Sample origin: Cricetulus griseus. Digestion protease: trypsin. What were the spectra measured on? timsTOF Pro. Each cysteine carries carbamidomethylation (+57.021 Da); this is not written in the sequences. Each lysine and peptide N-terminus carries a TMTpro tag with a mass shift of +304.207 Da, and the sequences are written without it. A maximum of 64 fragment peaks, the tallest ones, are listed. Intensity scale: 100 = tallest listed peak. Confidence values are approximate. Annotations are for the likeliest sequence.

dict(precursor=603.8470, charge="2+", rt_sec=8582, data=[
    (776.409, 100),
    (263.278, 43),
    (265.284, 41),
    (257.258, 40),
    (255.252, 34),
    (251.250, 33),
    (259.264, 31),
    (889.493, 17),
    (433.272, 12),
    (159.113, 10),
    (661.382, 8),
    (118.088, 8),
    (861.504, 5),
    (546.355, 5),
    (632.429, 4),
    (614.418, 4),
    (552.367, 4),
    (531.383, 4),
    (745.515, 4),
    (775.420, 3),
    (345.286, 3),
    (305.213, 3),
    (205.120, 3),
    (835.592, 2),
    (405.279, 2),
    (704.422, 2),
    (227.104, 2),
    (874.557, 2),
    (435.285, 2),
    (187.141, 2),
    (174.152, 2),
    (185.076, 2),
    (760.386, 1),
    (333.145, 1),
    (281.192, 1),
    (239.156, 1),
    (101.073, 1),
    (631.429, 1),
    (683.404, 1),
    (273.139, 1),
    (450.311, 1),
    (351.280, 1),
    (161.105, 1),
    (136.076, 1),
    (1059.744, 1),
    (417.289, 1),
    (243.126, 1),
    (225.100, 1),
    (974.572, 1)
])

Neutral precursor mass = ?
The value is 1205.679 Da, the product of (m/z − 1.00728) and 2.

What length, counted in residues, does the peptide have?
8 residues long.

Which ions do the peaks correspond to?
118.088 -> y1 +V | 205.120 -> y2 +S | 433.272 -> b1 +Q | 546.355 -> b2 +I | 661.382 -> b3 +D | 776.409 -> b4 +D | 889.493 -> b5 +I | 405.279 -> a1 | 861.504 -> a5 | 305.213 -> intact tag

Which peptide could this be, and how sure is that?
1. QIDDILSV (confidence 0.99)